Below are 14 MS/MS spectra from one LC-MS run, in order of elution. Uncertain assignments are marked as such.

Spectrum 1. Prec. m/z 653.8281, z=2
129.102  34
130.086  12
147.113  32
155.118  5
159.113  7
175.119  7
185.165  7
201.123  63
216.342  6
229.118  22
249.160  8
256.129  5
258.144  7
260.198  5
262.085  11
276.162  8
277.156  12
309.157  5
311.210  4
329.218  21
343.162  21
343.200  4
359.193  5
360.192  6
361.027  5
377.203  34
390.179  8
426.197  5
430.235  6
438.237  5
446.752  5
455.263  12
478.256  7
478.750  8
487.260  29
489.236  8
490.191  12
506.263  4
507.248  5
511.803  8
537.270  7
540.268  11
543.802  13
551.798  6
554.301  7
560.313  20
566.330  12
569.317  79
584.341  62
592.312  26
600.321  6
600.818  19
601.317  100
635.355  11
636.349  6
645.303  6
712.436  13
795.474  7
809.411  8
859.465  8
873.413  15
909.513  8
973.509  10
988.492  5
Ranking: {"DLNM(+15.99)KPGM(+57.02)SLK": "more likely than not"}
What each peak is: y1-H2O+ 129.10, y1-NH3+ 130.09, y1+ 147.11, a2+ 201.12, b2+ 229.12, y2+ 260.20, y3-H2O+ 329.22, b3+ 343.16, int NM(+15.99)K 390.18, b4-CH4SO+ 426.20, b4+ 490.19, y5+ 592.31

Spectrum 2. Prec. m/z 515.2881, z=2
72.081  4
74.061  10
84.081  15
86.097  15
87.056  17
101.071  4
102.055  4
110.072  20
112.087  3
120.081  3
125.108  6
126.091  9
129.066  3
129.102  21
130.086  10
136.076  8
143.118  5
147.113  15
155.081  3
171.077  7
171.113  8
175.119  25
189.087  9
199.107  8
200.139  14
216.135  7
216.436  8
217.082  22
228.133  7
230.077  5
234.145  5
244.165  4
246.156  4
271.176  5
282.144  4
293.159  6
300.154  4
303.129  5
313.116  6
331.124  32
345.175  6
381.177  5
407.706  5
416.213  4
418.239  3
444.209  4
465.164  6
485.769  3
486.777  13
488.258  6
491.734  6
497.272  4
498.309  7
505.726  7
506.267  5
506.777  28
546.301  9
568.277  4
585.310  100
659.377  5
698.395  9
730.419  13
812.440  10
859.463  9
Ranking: {"(+42.01)-KEAIQATAR": "highly likely"}
Modified residues: acetylation on the N-terminus
Calculated mass: 1028.5615 Da
Bond coverage: 7 of 8
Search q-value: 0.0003
What each peak is: immonium T 74.06, immonium K-NH3 84.08, immonium L/I 86.10, immonium Q 101.07, immonium E 102.06, immonium R-NH3 112.09, a1+ 143.12, b1+ 171.11, y1+ 175.12, y2+ 246.16, b2-H2O+ 282.14, b2+ 300.15, y4+ 418.24, precursor-NH3++ 506.78, y5+ 546.30, y6+ 659.38, y7+ 730.42, y8+ 859.46

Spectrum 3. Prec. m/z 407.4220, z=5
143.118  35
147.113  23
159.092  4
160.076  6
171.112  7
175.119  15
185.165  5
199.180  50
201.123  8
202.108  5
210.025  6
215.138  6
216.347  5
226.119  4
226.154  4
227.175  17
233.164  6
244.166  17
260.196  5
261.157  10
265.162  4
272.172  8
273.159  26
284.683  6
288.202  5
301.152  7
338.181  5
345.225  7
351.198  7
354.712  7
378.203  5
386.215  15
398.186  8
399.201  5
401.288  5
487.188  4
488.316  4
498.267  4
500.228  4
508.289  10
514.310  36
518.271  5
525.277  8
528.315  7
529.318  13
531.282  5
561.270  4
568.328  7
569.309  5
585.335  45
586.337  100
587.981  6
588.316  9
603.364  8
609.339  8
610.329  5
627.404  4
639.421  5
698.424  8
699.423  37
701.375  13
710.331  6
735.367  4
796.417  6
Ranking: {"GITGIEDKEAWH(+57.02)GKPLPK": "less likely", "GITGIEDKE(+57.02)AWHGKPLPK": "less likely"}
Same sequence; the site is what is uncertain.
What each peak is (best match): a2+ 143.12, y1+ 147.11, immonium W 159.09, b2+ 171.11, y2-H2O+ 226.15, y2+ 244.17, b8-NH3++ 399.20, y13+++ 531.28, y15+++ 587.98, y15+++ M+1 588.32, y10++ 610.33, y6+ 639.42, y13++ 796.42

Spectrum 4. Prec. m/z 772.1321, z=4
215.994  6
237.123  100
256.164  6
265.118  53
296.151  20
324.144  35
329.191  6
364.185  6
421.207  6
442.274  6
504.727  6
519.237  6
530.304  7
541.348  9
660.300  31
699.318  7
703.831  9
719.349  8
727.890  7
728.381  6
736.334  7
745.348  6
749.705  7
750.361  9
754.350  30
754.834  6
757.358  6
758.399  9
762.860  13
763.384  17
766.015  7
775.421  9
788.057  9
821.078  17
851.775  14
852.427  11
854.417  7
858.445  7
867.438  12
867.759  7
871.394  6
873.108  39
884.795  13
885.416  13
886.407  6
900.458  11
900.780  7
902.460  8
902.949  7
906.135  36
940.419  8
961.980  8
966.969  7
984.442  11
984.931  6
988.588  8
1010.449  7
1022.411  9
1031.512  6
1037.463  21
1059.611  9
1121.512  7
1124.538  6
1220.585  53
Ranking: unknown

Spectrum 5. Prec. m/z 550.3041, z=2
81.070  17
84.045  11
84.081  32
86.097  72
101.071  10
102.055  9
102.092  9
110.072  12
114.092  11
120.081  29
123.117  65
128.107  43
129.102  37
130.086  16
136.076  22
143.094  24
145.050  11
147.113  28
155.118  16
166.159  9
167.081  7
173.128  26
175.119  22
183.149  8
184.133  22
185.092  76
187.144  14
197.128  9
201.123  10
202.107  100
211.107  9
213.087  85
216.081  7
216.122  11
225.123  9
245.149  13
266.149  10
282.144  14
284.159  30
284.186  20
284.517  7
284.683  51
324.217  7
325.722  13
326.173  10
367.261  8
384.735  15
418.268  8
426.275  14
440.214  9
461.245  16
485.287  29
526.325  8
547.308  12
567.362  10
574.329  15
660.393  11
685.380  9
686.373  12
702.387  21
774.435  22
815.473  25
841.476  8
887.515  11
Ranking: {"(+26.02)-DALNIETAVK": "more likely than not"}
What each peak is: immonium E-H2O 84.05, immonium K-NH3 84.08, immonium L/I 86.10, immonium E 102.06, y1-H2O+ 129.10, y1-NH3+ 130.09, y1+ 147.11, a2+ 185.09, b2+ 213.09, b3+ 326.17, y4+ 418.27, b4+ 440.21, y5+ 547.31, y6+ 660.39, y7+ 774.44, y8+ 887.52

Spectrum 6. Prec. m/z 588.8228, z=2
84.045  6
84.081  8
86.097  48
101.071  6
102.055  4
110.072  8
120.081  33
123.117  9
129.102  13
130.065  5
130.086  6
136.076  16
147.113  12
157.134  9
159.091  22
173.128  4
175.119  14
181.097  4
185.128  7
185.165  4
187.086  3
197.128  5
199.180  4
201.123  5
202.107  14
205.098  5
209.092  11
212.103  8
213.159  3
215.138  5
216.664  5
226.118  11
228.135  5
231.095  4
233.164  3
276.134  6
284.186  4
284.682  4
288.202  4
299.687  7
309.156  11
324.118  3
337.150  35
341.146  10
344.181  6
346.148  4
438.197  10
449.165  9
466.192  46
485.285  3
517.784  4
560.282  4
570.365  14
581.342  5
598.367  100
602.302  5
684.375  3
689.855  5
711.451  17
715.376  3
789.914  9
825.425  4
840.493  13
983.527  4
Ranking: {"(+26.02)-FYELVNPLR": "highly likely"}
Modified residues: an acetaldehyde adduct on the N-terminus
Calculated mass: 1175.6339 Da
Bond coverage: 5 of 8
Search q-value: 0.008
What each peak is: immonium E-H2O 84.05, immonium L/I 86.10, immonium E 102.06, immonium F 120.08, immonium Y 136.08, y1+ 175.12, int LV-CO 185.17, int NP 212.10, int LV 213.16, y2+ 288.20, y5++ 299.69, a2+ 309.16, b2+ 337.15, a3+ 438.20, b3+ 466.19, y5-NH3+ 581.34, y5+ 598.37, y6+ 711.45, y7+ 840.49

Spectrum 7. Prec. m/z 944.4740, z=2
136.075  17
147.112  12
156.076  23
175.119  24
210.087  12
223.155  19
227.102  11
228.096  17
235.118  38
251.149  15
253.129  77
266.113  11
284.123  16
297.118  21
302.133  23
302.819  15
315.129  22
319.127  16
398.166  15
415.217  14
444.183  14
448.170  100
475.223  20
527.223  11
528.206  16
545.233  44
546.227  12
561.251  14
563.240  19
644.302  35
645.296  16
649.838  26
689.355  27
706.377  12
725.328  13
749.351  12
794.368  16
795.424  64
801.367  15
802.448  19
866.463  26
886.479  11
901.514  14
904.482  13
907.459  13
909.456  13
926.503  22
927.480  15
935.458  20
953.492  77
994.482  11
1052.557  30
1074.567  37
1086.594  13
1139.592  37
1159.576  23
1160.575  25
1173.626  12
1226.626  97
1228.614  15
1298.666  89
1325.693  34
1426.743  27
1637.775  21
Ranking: {"(+42.01)-ANSFTVSSVSAPSWLHR": "highly likely"}
Modified residues: acetylation on the N-terminus
Calculated mass: 1886.9275 Da
Bond coverage: 11 of 16
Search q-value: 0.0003
What each peak is: y1+ 175.12, b2-H2O+ 210.09, int LH-CO 223.16, b2+ 228.10, int LH 251.15, b3-H2O+ 297.12, b3+ 315.13, b4-H2O+ 444.18, b5-H2O+ 545.23, b5+ 563.24, b6-H2O+ 644.30, b7+ 749.35, y6+ 795.42, y7+ 866.46, y8+ 953.49, y9+ 1052.56, y10+ 1139.59, y11+ 1226.63, y12+ 1325.69, y13+ 1426.74

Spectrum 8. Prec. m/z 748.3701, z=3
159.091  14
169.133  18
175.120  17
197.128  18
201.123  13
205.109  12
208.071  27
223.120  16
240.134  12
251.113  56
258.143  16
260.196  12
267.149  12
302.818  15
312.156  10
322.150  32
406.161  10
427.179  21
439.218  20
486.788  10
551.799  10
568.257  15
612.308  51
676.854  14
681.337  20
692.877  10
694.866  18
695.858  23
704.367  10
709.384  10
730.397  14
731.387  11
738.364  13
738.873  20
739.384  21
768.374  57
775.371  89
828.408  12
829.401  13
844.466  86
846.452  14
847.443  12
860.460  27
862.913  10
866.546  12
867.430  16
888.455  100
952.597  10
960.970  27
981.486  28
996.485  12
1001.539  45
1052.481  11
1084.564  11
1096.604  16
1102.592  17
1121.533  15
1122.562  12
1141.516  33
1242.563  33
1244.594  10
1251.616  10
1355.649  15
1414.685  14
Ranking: {"(+42.01)-RVENAYILTC(+57.02)NVSLEYEK": "about even"}
What each peak is: int SL 201.12, y2-H2O+ 258.14, y3+ 439.22, b9++ 551.80, y4+ 568.26, b5+ 612.31, y5+ 681.34, b12++ 738.36, y6+ 768.37, b6+ 775.37, a7+ 860.46, b7+ 888.46, y8+ 981.49, b8+ 1001.54, b9+ 1102.59, y9+ 1141.52, y10+ 1242.56, y11+ 1355.65

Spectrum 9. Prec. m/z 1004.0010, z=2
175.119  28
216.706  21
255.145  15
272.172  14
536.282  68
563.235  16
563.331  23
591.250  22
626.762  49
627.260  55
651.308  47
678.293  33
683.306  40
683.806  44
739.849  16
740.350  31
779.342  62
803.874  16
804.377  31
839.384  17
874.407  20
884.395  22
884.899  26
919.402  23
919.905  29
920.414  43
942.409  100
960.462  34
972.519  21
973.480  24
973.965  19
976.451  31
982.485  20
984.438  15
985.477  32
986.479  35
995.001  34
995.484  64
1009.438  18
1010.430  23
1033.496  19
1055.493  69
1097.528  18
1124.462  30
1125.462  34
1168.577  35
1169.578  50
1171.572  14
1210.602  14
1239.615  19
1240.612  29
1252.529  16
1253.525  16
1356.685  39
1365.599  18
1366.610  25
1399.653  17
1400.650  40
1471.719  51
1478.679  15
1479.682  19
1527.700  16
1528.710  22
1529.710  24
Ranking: {"(+42.01)-RNENQLIIFADDTYPR": "less likely"}
What each peak is: y1+ 175.12, y2-NH3+ 255.15, y2+ 272.17, y4+ 536.28, y5+ 651.31, y8+ 984.44, precursor-H2O++ 995.00, precursor-NH3++ 995.48, y9+ 1097.53, y10+ 1210.60, b11+ 1356.69, b12+ 1471.72

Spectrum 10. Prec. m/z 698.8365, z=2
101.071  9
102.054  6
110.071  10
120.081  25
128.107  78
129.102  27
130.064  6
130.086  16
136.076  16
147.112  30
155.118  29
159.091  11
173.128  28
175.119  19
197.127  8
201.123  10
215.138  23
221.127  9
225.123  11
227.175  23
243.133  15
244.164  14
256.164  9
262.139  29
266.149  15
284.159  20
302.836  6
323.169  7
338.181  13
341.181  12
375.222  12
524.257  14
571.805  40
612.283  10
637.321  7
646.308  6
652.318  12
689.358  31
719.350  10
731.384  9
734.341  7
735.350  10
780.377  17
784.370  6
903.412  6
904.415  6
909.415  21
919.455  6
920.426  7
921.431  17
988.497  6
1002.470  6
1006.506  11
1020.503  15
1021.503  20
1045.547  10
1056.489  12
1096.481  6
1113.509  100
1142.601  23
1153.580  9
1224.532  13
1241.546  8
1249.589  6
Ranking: {"(+42.01)-LQGFEQQWYR": "more likely than not"}
What each peak is: immonium Q 101.07, immonium E 102.05, immonium F 120.08, a1+ 128.11, immonium Y 136.08, immonium W 159.09, y1+ 175.12, a2+ 256.16, b2-H2O+ 266.15, b2+ 284.16, b3-H2O+ 323.17, y2+ 338.18, b3+ 341.18, y3+ 524.26, y9-H2O++ 612.28, y4+ 652.32, y5+ 780.38, y6+ 909.42, y7+ 1056.49, y8-NH3+ 1096.48, y8+ 1113.51, y9-NH3+ 1224.53

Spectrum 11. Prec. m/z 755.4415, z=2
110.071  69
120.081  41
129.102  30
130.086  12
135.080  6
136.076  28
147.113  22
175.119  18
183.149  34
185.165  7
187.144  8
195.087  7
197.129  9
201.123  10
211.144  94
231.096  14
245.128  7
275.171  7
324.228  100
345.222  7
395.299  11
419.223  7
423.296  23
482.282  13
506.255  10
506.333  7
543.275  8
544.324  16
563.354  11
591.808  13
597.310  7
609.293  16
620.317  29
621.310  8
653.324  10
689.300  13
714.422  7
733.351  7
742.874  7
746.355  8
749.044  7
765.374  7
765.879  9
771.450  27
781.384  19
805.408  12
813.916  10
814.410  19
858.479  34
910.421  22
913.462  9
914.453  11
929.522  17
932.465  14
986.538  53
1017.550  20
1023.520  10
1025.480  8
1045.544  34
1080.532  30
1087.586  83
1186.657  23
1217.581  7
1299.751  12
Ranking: {"(+26.02)-LALVTGASGGIGAAVAR": "highly likely"}
Modified residues: an acetaldehyde adduct on the N-terminus
Calculated mass: 1508.8675 Da
Bond coverage: 11 of 16
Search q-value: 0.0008
What each peak is: y1+ 175.12, a2+ 183.15, int VT 201.12, b2+ 211.14, b3+ 324.23, y3+ 345.22, a4+ 395.30, b4+ 423.30, b5-H2O+ 506.33, y6+ 544.32, b6-H2O+ 563.35, y8+ 714.42, y9+ 771.45, y10+ 858.48, y11+ 929.52, y12+ 986.54, y13+ 1087.59, y14+ 1186.66, y15+ 1299.75

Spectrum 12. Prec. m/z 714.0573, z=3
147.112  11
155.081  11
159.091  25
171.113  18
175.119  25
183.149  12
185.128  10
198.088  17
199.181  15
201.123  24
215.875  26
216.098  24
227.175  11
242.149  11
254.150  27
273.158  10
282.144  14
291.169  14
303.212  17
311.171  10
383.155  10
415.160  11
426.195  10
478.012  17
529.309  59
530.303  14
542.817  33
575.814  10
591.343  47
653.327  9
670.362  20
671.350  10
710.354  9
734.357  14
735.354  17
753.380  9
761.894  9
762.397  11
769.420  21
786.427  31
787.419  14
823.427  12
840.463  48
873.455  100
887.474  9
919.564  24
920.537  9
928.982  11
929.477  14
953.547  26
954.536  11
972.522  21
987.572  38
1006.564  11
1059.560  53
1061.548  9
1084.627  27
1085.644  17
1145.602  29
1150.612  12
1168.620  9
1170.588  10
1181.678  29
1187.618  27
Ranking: {"(+42.01)-KLAEWVAIQSVSAWPEKR": "highly likely"}
Modified residues: acetylation on the N-terminus
Calculated mass: 2139.1477 Da
Bond coverage: 13 of 17
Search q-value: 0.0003
What each peak is: immonium W 159.09, b1+ 171.11, y1+ 175.12, int LA 185.13, int QS-H2O 198.09, int QS 216.10, int IQ 242.15, y2+ 303.21, y4+ 529.31, b10-H2O++ 575.81, b5-NH3+ 653.33, b5+ 670.36, b6+ 769.42, y6+ 786.43, b7-NH3+ 823.43, b7+ 840.46, y7+ 873.46, y16++ 928.98, y16++ M+1 929.48, b8+ 953.55, y8+ 972.52, y9+ 1059.56, b10-H2O+ 1150.61, b10+ 1168.62, y10-NH3+ 1170.59, y10+ 1187.62

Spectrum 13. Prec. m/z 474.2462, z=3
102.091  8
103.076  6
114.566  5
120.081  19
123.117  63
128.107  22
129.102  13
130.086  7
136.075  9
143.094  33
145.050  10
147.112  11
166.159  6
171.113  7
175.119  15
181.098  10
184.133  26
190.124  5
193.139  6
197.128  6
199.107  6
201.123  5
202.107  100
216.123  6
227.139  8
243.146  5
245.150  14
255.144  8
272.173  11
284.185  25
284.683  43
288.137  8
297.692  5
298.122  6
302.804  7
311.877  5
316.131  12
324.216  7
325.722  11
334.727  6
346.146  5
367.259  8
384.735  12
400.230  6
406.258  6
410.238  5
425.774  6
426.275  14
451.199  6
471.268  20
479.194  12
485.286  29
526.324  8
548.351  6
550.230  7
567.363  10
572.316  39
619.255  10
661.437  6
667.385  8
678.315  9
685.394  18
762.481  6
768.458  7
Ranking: {"(+42.01)-C(+57.02)LYASVLTAQPR": "highly likely"}
Modified residues: acetylation on the N-terminus and carbamidomethylation on C1
Calculated mass: 1419.7180 Da
Bond coverage: 9 of 11
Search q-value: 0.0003
What each peak is: immonium Y 136.08, y1+ 175.12, y2-NH3+ 255.14, y2+ 272.17, a2+ 288.14, b2-H2O+ 298.12, b2+ 316.13, y3+ 400.23, a3+ 451.20, y4+ 471.27, b3+ 479.19, b4+ 550.23, y5+ 572.32, b5-H2O+ 619.26, y6-H2O+ 667.39, y6+ 685.39

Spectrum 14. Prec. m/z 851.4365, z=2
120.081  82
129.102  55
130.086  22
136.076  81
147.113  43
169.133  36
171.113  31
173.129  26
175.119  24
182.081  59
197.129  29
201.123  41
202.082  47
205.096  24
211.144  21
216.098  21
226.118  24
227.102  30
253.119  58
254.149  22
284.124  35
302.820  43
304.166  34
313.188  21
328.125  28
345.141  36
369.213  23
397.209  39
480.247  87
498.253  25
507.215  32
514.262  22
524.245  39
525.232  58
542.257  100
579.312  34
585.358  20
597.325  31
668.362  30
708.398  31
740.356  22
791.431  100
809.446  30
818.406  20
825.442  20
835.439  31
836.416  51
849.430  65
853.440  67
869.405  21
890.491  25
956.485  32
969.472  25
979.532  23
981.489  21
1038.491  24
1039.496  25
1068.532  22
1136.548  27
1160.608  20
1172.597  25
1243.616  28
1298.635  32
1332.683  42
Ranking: {"NSSGPVPTLPEGITVAY": "highly likely"}
Modified residues: none
Calculated mass: 1700.8621 Da
Bond coverage: 7 of 16
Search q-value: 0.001
Cleavage: one end was not made by the enzyme
What each peak is: immonium Y 136.08, y1+ 182.08, b2+ 202.08, y2+ 253.12, int GPV 254.15, int PEG 284.12, b4-H2O+ 328.13, int LPEG 397.21, int PEGIT 498.25, a6+ 514.26, b6-H2O+ 524.25, b6-NH3+ 525.23, b6+ 542.26, int PEGITV 597.33, b8+ 740.36, a9+ 825.44, b9-H2O+ 835.44, b9-NH3+ 836.42, y8+ 849.43, b9+ 853.44, b12+ 1136.55, y11+ 1160.61, b14-H2O+ 1332.68

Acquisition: Organism(s): Mus musculus. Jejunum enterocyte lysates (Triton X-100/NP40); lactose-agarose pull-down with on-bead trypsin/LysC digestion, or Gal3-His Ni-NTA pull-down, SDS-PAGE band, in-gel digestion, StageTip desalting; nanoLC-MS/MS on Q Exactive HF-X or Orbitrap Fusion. Sample conditions: strain: C57BL/6; material: jejunum enterocytes. Digestion enzyme: trypsin. Spectra were acquired by HCD fragmentation.